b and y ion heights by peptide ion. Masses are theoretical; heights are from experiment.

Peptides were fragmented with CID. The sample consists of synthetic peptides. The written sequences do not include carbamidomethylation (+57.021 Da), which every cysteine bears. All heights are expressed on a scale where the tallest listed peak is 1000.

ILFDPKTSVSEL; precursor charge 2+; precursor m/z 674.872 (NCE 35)
860.472 / 1000 y8
609.324 / 980 b11 2+
1122.568 / 950 y10
1001.567 / 610 b9
489.271 / 540 b4
227.175 / 370 b2
975.499 / 360 y9
1088.599 / 310 b10
561.787 / 300 y10 2+
348.177 / 160 y3
1217.641 / 150 b11
374.244 / 120 b3
618.330 / 120 y11 2+
430.740 / 110 y8 2+
586.324 / 90 b5
902.498 / 80 b8
261.145 / 50 y2
544.803 / 50 b10 2+
815.466 / 50 b7
501.287 / 40 b9 2+
534.277 / 40 y5
635.325 / 40 y6
714.419 / 40 b6
447.245 / 30 y4
763.420 / 20 y7
1235.652 / 20 y11
488.253 / 10 y9 2+

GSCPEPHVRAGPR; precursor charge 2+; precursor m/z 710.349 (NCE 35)
445.259 / 1000 y8 2+
558.307 / 190 y10 2+
638.322 / 190 y11 2+
400.230 / 130 y4
889.511 / 80 y8
864.367 / 70 b8
1020.468 / 60 b9
329.193 / 40 y3
531.187 / 40 b5
655.400 / 40 y6
305.091 / 30 b3
556.331 / 30 y5
623.293 / 30 b12 2+
681.838 / 30 y12 2+
765.298 / 30 b7
1148.527 / 30 b11
1245.579 / 30 b12
383.153 / 20 b7 2+
402.144 / 20 b4
1091.505 / 20 b10
1115.607 / 20 y10
396.733 / 10 y7 2+
628.240 / 10 b6

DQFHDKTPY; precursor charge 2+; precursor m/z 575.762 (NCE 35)
760.362 / 1000 y6
771.342 / 957 b6
454.219 / 872 y7 2+
380.182 / 757 y3
623.304 / 714 y5
508.277 / 686 y4
518.248 / 671 y8 2+
643.247 / 628 b5
907.431 / 614 y7
244.093 / 514 b2
528.220 / 486 b4
391.161 / 157 b3
436.698 / 129 b7 2+
264.614 / 57 b4 2+
485.225 / 57 b8 2+
279.134 / 29 y2
872.390 / 29 b7
386.175 / 14 b6 2+